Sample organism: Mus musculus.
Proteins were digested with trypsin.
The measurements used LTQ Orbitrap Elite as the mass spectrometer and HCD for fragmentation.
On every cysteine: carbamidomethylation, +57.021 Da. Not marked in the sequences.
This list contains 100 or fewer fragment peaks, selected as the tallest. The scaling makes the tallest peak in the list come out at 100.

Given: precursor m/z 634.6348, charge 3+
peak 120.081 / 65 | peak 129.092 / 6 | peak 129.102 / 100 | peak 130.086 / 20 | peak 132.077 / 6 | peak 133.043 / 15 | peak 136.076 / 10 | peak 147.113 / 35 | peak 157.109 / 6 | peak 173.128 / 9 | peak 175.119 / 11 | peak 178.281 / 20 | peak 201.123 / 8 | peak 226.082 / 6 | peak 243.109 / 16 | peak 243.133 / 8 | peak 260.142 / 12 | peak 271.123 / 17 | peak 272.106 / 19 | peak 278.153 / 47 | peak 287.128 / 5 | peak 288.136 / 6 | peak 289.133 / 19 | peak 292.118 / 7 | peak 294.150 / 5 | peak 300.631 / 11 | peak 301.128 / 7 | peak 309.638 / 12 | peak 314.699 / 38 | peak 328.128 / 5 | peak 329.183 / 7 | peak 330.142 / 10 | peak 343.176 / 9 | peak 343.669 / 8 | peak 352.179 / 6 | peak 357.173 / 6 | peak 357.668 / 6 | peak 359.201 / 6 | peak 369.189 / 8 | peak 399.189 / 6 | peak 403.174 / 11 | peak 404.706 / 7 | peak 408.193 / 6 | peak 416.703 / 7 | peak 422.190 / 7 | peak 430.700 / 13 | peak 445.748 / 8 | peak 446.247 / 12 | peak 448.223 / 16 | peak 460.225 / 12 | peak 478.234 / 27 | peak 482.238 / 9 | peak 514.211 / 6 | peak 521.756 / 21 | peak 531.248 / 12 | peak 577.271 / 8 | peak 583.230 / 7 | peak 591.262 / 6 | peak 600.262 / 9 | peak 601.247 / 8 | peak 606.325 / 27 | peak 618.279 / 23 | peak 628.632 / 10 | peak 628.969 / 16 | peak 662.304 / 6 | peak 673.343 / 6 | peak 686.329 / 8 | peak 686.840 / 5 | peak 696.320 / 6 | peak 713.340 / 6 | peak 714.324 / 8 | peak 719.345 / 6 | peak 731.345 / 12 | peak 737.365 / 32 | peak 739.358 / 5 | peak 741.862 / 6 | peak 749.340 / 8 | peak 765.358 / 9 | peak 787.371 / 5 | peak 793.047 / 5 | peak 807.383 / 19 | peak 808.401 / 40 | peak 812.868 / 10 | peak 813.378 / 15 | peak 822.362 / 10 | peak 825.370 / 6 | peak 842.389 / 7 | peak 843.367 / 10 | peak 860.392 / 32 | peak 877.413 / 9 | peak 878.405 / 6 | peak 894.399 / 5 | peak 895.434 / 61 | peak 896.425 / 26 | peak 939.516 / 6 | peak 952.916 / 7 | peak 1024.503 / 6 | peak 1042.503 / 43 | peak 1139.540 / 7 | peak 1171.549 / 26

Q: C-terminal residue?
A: K (lysine).

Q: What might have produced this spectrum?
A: CKNQSLEFSAMKAEMK (99%)

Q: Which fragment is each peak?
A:
- imm F, 120.081
- y(1)-H2O, 129.102
- y(1)-NH3, 130.086
- a(1), 133.043
- y(1), 147.113
- int(SL-CO), 173.128
- int(SL), 201.123
- int(NQ), 243.109
- int(LE), 243.133
- y(2)-H2O, 260.142
- b(2)-H2O, 271.123
- b(2)-NH3, 272.106
- y(2), 278.153
- b(2), 289.133
- b(5)-H2O(2+), 300.631
- b(5)-NH3(2+), 301.128
- b(5)(2+), 309.638
- int(QSL), 329.183
- int(NQS), 330.142
- b(6)-H2O(2+), 357.173
- b(6)-NH3(2+), 357.668
- y(6)(2+), 369.189
- b(3), 403.174
- y(7)(2+), 404.706
- b(7)-NH3(2+), 422.190
- b(7)(2+), 430.700
- y(8)(2+), 448.223
- y(4)-H2O, 460.225
- y(4), 478.234
- b(4)-NH3, 514.211
- y(9)(2+), 521.756
- y(10)-H2O(2+), 577.271
- b(5)-H2O, 600.262
- b(5)-NH3, 601.247
- y(5), 606.325
- parent-H2O(3+), 628.632
- parent-NH3(3+), 628.969
- y(12)(2+), 686.329
- b(6)-H2O, 713.340
- b(6)-NH3, 714.324
- y(6)-H2O, 719.345
- b(6), 731.345
- y(6), 737.365
- b(13)-H2O(2+), 739.358
- y(13)-NH3(2+), 741.862
- y(14)(2+), 807.383
- y(7), 808.401
- b(14)(2+), 812.868
- b(7)-H2O, 842.389
- b(7)-NH3, 843.367
- b(7), 860.392
- y(8)-H2O, 877.413
- b(15)(2+), 878.405
- y(8), 895.434
- y(9)-H2O, 1024.503
- y(9), 1042.503
- y(10), 1171.549

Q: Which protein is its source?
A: A-kinase anchor protein 4 (Akap4, Q60662), residues 459 to 474; the same sequence is also encoded elsewhere (other genes: 1).

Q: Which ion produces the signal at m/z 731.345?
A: It is b(6) at m/z 731.345: the first 6 residues (CKNQSL), charge 1+.